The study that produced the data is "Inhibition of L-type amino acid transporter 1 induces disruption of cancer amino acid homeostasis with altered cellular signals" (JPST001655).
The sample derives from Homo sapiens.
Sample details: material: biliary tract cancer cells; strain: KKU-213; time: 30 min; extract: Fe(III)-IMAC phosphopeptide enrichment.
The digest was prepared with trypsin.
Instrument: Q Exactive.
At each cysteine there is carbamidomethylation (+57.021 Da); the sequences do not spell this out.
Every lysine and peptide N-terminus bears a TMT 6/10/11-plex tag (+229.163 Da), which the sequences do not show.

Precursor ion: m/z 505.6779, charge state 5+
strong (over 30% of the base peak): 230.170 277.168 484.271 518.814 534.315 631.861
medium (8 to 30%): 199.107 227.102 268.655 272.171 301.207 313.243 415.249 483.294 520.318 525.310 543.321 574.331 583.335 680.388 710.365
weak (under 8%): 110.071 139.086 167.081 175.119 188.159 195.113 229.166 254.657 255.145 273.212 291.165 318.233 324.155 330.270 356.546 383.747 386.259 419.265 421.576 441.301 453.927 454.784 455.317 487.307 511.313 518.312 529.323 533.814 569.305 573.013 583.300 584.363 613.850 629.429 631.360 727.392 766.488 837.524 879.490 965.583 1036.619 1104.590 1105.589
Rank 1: ANS(+79.97)PEKPPEAGAAHKPR (confidence 0.99)
Elemental formula: C99[13C]12H182N28[15N]3O33P | Calculated mass: 2523.3568 Da | Precursor mass error: -1.4 ppm | Explained intensity: 71% | Backbone bonds with an ion: 14 of 16 | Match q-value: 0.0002 | Protein's organism: Homo sapiens
Peaks accounted for:
mz,ion
230.170,cleaved tag
631.861,y10 2+
534.315,b6-H3PO4 2+
518.814,y8 2+
484.271,b3-H3PO4
415.249,b2
583.335,y9 2+
483.294,y7 2+
227.102,internal PE
680.388,y11 2+
199.107,internal PE-CO
574.331,y9-H2O 2+
301.207,b1
272.171,y2
710.365,b5-H3PO4
421.576,y10 3+
573.013,y12 3+
453.927,y11 3+
195.113,internal PP
110.071,immonium H
175.119,y1
487.307,internal EK
583.300,b6 2+
324.155,internal PPE
1036.619,y8
273.212,a1
584.363,internal PEK
766.488,y4
965.583,y7
255.145,y2-NH3
455.317,internal KP
419.265,y5 2+
454.784,y6 2+
629.429,y3
383.747,y4 2+
837.524,y5